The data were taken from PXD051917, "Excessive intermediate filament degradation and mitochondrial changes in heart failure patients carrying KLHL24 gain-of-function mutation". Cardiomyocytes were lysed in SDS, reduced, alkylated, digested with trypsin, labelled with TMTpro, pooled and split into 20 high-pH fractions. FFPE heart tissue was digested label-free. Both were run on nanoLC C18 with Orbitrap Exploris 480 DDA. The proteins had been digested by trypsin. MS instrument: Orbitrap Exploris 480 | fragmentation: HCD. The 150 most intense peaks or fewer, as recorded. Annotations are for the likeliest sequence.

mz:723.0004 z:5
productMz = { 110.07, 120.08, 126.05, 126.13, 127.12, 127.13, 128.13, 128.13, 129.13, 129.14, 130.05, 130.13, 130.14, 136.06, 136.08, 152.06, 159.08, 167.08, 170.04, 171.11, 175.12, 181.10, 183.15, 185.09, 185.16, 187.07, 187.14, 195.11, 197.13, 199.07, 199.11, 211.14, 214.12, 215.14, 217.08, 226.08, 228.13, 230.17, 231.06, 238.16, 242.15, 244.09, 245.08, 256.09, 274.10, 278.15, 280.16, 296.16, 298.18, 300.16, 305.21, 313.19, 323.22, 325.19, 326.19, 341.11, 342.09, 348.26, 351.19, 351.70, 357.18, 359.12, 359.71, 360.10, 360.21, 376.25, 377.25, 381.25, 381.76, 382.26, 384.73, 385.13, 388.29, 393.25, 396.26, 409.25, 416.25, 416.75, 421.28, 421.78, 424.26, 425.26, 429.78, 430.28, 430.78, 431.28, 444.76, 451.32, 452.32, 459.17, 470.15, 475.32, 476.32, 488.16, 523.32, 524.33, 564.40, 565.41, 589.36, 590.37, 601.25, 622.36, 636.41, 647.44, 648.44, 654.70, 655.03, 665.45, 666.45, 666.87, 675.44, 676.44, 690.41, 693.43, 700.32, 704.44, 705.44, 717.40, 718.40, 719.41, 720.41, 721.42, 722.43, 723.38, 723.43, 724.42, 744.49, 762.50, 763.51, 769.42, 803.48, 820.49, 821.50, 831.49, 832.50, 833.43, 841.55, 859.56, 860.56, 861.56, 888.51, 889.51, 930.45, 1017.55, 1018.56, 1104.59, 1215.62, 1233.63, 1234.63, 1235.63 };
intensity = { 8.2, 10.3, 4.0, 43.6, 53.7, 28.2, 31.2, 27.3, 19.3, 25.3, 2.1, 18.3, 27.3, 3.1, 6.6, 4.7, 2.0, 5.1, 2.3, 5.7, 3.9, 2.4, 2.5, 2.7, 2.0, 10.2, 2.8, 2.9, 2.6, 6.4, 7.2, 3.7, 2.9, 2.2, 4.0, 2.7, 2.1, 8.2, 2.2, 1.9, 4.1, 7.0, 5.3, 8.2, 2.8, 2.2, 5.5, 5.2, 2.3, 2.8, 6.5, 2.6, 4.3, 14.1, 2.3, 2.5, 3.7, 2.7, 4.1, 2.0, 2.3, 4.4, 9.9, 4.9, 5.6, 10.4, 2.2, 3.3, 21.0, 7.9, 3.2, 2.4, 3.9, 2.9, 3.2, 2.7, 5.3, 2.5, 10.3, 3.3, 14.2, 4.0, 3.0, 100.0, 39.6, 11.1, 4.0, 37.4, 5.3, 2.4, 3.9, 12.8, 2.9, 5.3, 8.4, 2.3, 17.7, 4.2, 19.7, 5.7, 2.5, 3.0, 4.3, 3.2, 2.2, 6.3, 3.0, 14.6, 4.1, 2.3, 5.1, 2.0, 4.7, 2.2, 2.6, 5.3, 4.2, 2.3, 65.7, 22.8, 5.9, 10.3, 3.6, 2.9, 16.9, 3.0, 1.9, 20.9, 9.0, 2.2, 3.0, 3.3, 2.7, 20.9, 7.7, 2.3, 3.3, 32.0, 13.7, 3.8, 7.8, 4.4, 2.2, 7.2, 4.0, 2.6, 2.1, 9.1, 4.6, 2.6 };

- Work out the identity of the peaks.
  y1 +K[TMTpro] (451.32), y2 +I (564.40), y3 +T (665.45), y4 +P (762.50), y4 2+ (381.76), y5 +P (859.56), y5 2+ (430.28), b1 +[TMTpro]-A (376.25), b2 +V (475.32), b3 +N (589.36), b4 +E (718.40), b5 +I (831.49), b6 +G (888.51), b7 +E (1017.55), b8 +S (1104.59), b9 +E (1233.63), y3-H2O (647.44), y4-H2O (744.49), y5-H2O (841.55), y5-H2O 2+ (421.28), b9-H2O (1215.62), a1 (348.26), a4 (690.41), internal GE-CO (159.08), internal PS-H2O (167.08), internal IG (171.11), internal PT-H2O (181.10), internal LP-CO (183.15), internal PS (185.09), internal GE (187.07), internal TI-CO (187.14), internal PP (195.11), internal VP (197.13), internal ES-H2O (199.07), internal PT (199.11), internal LP (211.14), internal VN (214.12), internal TI (215.14), internal ES (217.08), internal NE-H2O (226.08), internal LN (228.13), internal DD (231.06), internal IQ (242.15), internal NE (244.09), internal DE (245.08), internal GES-H2O (256.09), internal GES (274.10), internal PPT-H2O (278.15), internal PSL-H2O (280.16), internal PPT (296.16), internal PSL (298.18), internal EIG (300.16), internal NVV (313.19), internal PLN (325.19), internal DDE-H2O (342.09), internal NEI (357.18), internal QDD (359.12), internal DDE (360.10), internal PPTI (409.25), internal PLNV (424.26), internal DDEV (459.17), internal QDDE (488.16), internal PLNVV (523.32), internal PSLPLN (622.36), internal PLNVVI (636.41), whole tag (305.21), tag reporter (126.13), tag reporter (127.12), tag reporter (127.13), tag reporter (128.13), tag reporter (128.13), tag reporter (129.13), tag reporter (129.14), tag reporter (130.13), tag reporter (130.14), internal PLN 13C (326.19), b1 13C (377.25), y4 2+ 13C (382.26), y5-H2O 2+ 13C (421.78), internal PLNV 13C (425.26), y5 2+ 13C (430.78), y5 2+ 13C2 (431.28), y1 13C (452.32), b2 13C (476.32), internal PLNVV 13C (524.33), y2 13C (565.41), b3 13C (590.37), y3-H2O 13C (648.44), y3 13C (666.45), b4 13C (719.41), b4 13C2 (720.41), y4 13C (763.51), b5 13C (832.50), y5 13C (860.56), y5 13C2 (861.56), b6 13C (889.51), b7 13C (1018.56), b9 13C (1234.63), b9 13C2 (1235.63)

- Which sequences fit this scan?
  [TMTpro]-AVNEIGESEPSLPLNVVIQDDEVPPTIK[TMTpro], probability 99%

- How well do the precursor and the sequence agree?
  The calculated m/z comes out at 723.0000, for an error of +0.5 ppm.